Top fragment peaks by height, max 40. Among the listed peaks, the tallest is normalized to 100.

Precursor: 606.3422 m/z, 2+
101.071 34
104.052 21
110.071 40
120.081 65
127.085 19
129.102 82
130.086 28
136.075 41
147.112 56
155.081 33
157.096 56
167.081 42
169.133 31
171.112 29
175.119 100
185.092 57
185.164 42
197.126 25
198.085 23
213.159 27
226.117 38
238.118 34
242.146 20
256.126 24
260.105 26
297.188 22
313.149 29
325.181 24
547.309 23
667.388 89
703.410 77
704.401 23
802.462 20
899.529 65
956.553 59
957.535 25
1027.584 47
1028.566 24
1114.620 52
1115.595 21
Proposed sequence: PSAGPVGVASLTR
Match confidence: almost certain
Mods: none | Chemical formula: C52H90N16O17 | Monoisotopic mass: 1210.6670 Da | Error: +2.4 ppm | Bond coverage: 7 of 12 | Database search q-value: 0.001 | Precursor neutral mass: 1210.670 Da | Specificity: one end was not made by the enzyme
Explained peaks: 175.119 (y1) | 547.309 (y5) | 703.410 (y7) | 899.529 (y9) | 956.553 (y10) | 1027.584 (y11) | 1114.620 (y12) | 185.092 (b2) | 256.126 (b3) | 313.149 (b4) | 167.081 (b2-H2O) | 238.118 (b3-H2O) | 157.096 (a2) | 127.085 (internal GP-CO) | 155.081 (internal GP) | 169.133 (internal PV-CO) | 171.112 (internal VA) | 197.126 (internal PV) | 226.117 (internal AGP)

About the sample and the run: Taxonomy: Prorocentrum donghaiense. The sample: material: cells (field phytoplankton); setting: coastal sea, dinoflagellate bloom area; extract: tryptic peptides, high-pH reversed-phase fraction. Protease for the digest: trypsin. Measured on Q Exactive HF (HCD).